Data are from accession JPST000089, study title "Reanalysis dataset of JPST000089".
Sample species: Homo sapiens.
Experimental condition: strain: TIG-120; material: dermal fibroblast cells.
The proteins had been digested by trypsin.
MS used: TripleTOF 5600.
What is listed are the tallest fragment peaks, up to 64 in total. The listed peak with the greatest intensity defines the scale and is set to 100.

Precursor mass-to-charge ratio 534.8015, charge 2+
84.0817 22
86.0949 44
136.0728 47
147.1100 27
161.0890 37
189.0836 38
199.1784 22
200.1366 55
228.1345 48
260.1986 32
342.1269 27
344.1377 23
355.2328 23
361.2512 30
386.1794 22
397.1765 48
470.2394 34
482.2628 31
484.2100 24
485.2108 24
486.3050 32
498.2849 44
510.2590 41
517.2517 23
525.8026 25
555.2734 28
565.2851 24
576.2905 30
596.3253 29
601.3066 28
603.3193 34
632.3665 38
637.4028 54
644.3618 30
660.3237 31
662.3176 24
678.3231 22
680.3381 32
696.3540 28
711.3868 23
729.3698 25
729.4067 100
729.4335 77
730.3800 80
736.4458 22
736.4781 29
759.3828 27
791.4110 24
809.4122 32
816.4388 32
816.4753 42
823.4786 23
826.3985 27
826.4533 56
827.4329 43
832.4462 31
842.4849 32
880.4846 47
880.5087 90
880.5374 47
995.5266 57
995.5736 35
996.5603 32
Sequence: TSGSVYITLK (0.99)
PTMs: none; Molecular formula: C48H81N11O16; Explained intensity: 23%; Bonds covered: 7 of 9; Protein: Signal recognition particle 14 kDa protein (SRP14, P37108); Location: 22-31; Precursor neutral mass: 1067.588 Da; Order taken from the database: T1-S2, Y6-I7
Peak assignments:
- 880.5087: y8
- 637.4028: y5
- 136.0728: immonium Y
- 86.0949: immonium L/I
- 189.0836: b2
- 161.0890: a2
- 809.4122: b8
- 260.1986: y2
- 361.2512: y3
- 147.1100: y1
- 525.8026: parent-H2O++
- 823.4786: y7
- 736.4458: y6
- 84.0817: immonium K-NH3